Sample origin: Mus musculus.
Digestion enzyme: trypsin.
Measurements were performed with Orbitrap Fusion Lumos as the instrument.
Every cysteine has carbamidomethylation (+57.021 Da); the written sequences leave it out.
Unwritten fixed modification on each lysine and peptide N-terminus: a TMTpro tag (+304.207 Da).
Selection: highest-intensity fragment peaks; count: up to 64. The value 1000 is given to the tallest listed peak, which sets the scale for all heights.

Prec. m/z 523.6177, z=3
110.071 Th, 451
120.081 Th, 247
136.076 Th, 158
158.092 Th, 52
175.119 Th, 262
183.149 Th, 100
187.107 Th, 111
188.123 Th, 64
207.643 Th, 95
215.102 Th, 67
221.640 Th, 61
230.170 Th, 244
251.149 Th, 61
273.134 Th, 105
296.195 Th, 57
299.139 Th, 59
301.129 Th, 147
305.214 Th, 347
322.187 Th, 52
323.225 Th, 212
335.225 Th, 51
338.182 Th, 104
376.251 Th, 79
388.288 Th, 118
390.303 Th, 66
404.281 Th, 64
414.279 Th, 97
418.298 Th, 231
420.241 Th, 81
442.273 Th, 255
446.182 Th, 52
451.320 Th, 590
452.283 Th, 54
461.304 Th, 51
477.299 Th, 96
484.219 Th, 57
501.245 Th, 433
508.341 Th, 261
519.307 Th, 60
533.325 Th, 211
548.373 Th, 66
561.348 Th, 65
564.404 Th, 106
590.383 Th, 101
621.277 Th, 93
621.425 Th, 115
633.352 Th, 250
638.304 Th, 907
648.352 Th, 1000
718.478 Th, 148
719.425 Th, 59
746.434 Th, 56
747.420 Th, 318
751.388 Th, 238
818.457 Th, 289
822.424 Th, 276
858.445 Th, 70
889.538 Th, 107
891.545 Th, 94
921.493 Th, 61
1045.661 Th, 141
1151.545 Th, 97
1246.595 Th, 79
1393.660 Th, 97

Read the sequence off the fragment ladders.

Precursor record: m/z 523.6177 | charge 3+ | neutral mass 1567.831 Da.

Series: y; read from: C-terminus; start: water plus a proton (19.018):
y1 175.119: +156.101 = R
y2 338.182: +163.063 = Y
y3 501.245: +163.063 = Y
y4 638.304: +137.059 = H
y5 751.388: +113.084 = L/I
y6 822.424: +71.036 = A
y7 921.493: +99.069 = V
y9 1151.545: +230.052 = a gap consistent with D + D
Remainder from the last y ion to MH+: 417.29 = L/I with the terminal +304.21

b ions in order from the N-terminus, measured from a proton (1.007):
b1 418.298: +417.291 = L/I with the terminal +304.21
b2 533.325: +115.027 = D
b3 648.352: +115.027 = D
b4 747.420: +99.068 = V
b5 818.457: +71.037 = A

Peptide: LDDVAIHYYR | calculated mass: 1567.832 Da. The steps do not tell L from I, so the letters chosen there are not shown by the ladders.

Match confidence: 99%
What each peak is:
110.071,immonium H
136.076,immonium Y
158.092,y(1)-NH3
175.119,y(1)
187.107,int. DV-CO
215.102,int. DV
251.149,int. IH
273.134,int. HY-CO
301.129,int. HY
305.214,whole tag
322.187,int. AIH
338.182,y(2)
390.303,a(1)
418.298,b(1)
484.219,y(3)-NH3
501.245,y(3)
533.325,b(2)
621.277,y(4)-NH3
638.304,y(4)
648.352,b(3)
719.425,a(4)
747.420,b(4)
751.388,y(5)
818.457,b(5)
822.424,y(6)
921.493,y(7)
1151.545,y(9)